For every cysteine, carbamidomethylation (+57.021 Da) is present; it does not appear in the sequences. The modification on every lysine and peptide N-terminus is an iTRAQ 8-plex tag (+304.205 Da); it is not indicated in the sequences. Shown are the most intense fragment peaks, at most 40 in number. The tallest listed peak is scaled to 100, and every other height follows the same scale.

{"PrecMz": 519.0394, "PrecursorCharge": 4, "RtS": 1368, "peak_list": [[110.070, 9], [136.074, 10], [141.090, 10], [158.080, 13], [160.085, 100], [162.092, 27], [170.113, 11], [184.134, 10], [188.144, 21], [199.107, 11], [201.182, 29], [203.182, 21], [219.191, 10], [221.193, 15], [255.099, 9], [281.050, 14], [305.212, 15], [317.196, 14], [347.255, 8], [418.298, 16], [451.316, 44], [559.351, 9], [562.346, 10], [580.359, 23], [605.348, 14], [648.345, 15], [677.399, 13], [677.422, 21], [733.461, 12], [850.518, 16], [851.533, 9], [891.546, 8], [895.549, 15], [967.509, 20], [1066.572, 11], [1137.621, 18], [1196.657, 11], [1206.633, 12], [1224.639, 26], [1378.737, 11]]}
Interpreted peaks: 136.074 [Y immonium] | 305.212 [intact tag] | 418.298 [b1] | 451.316 [y1] | 562.346 [y2-H2O] | 580.359 [y2] | 648.345 [b9++] | 677.422 [y3] | 967.509 [b5] | 1066.572 [b6] | 1137.621 [b7] | 1196.657 [a8] | 1206.633 [b8-H2O] | 1224.639 [b8] | 1378.737 [b10-H2O]
ID: LYDRDVASATPEK (very strong, 99%)
Modified residues: only the fixed ones
Error: -3.8 ppm
Bonds covered: 9 of 12
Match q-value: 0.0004
Protein: Polymerase delta-interacting protein 2 (Poldip2, Q91VA6)
Protein positions: 102-114
Neutral mass: 2072.128 Da
Residues the ladder does not order: Y2-D5

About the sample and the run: The sample originates from Mus musculus. Recorded for this sample: material: cultured fibroblast cells; time: 24 h treatment; medium: DMEM with 10% fetal bovine serum; mixed in run: normal NIH-3T3 and Ras-transformed NIH-3T3 cells treated with vehicle (DMSO), geldanamycin, PU-H71 or pochoxime A. Enzyme: trypsin. Mass spectrometer used: TripleTOF 5600.